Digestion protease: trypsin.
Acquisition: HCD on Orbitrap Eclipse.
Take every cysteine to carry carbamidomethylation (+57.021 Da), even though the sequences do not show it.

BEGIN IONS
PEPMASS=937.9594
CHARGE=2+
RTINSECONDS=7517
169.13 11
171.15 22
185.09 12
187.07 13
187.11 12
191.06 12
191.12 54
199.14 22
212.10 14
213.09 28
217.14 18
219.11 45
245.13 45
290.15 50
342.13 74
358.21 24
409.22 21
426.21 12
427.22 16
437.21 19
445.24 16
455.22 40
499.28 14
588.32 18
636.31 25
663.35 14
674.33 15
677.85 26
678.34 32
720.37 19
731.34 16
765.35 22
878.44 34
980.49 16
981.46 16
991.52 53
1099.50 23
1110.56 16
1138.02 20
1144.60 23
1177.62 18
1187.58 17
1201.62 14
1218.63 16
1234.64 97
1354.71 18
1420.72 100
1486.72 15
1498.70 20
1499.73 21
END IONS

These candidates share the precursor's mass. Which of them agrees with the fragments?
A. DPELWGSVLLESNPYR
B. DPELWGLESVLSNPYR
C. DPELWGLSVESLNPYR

DPELWGSVLLESNPYR, labeled A. Count of matched b and y ions: 10 for A, 7 for B and 7 for C.

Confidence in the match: high, 90%
Peak labels: 636.31 y5, 765.35 y6, 878.44 y7, 991.52 y8, 1177.62 y10, 1234.64 y11, 1420.72 y12, 213.09 b2, 342.13 b3, 455.22 b4, 185.09 a2